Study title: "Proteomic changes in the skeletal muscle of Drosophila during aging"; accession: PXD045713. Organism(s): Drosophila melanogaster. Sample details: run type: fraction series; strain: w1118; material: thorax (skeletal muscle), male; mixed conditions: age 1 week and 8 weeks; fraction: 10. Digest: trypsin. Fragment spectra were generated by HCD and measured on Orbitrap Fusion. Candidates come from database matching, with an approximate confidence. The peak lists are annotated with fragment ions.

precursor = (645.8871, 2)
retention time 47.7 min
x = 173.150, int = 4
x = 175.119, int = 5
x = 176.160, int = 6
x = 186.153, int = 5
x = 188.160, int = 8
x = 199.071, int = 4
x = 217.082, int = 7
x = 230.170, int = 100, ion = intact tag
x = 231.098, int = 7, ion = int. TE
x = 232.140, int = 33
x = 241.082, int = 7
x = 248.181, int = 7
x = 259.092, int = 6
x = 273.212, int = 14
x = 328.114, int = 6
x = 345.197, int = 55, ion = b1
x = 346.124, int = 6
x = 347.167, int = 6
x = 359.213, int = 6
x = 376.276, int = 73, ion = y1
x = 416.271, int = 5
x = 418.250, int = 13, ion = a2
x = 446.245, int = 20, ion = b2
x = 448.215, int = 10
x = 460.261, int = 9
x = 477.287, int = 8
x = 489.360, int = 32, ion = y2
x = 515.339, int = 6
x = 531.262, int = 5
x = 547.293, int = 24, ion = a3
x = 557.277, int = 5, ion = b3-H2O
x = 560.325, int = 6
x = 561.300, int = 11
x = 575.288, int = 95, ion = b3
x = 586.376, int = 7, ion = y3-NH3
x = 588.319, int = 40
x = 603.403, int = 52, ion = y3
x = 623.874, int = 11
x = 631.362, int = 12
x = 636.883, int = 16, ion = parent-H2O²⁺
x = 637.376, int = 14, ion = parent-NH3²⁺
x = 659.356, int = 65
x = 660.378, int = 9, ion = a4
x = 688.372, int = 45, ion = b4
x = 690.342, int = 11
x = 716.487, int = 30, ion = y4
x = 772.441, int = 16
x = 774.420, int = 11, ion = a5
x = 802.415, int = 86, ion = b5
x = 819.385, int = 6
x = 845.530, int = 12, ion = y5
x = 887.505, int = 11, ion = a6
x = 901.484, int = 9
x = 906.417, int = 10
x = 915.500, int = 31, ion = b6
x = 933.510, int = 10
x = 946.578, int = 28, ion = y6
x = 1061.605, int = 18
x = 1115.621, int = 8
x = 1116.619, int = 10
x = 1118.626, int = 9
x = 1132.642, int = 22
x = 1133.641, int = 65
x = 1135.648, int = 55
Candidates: {"(tmt)-DTEINIK(tmt)": "99%"}
Modified residues: a TMT 6/10/11-plex tag on the N-terminus and a TMT 6/10/11-plex tag on K7 | Formula: C51[13C]8H101N11[15N]2O18 | Calculated mass: 1289.7597 Da | Mass error: -0.0 ppm | Bond coverage: 6 of 6 | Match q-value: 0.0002 | Protein: Trehalose 6-phosphate phosphatase (Tppl, Q9VM18) | Position in protein: 54-60 | Residues whose order the peaks leave open: none
Probably mixed in: (tmt)-ETQAIEESEELTDGR (3+), giving y1 = 175.12, y2 = 232.14, y3 = 347.17, y4 = 448.22, b2 = 460.26, y5 = 561.30, b3 = 588.32, b4 = 659.36, y6 = 690.34, b5 = 772.44, y7 = 819.39, b6 = 901.48, y8 = 906.42